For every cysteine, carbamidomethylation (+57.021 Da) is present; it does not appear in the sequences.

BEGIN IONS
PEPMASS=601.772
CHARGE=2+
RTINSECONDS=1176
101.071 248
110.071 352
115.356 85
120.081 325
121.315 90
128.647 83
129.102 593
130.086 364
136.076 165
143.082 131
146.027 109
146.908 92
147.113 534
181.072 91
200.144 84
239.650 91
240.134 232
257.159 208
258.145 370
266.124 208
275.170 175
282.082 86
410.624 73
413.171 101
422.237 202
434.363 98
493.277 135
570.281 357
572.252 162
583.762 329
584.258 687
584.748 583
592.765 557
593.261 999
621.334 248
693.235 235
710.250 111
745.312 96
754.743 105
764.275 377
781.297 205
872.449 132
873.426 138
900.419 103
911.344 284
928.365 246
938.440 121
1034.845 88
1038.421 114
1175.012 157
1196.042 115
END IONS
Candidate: (+42.01)-QCNHQAFQK 99%
Modifications: acetylation on the N-terminus
Elemental formula: C50H75N17O16S
Backbone bonds with an ion: 6 of 8
From protein: ATP-dependent (S)-NAD(P)H-hydrate dehydratase (NAXD, Q8IW45)
Position in protein: 315-323
Order not shown by the fragments: Q1-C2, N3-H4
Fragment ions: 101.071 [imm Q] | 110.071 [imm H] | 120.081 [imm F] | 129.102 [y1-18] | 130.086 [y1-17] | 143.082 [a1] | 147.113 [y1] | 257.159 [y2-18] | 258.145 [y2-17] | 266.124 [internal HQ] | 275.170 [y2] | 422.237 [y3] | 493.277 [y4] | 592.765 [p-18(2+)] | 593.261 [p-17(2+)] | 621.334 [y5] | 693.235 [b5-17] | 764.275 [b6-17] | 781.297 [b6] | 872.449 [y7] | 911.344 [b7-17] | 928.365 [b7] | 1038.421 [b8-18]

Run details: Sampled organism(s): Homo sapiens. Protease for the digest: trypsin. Note that fragmentation was by HCD.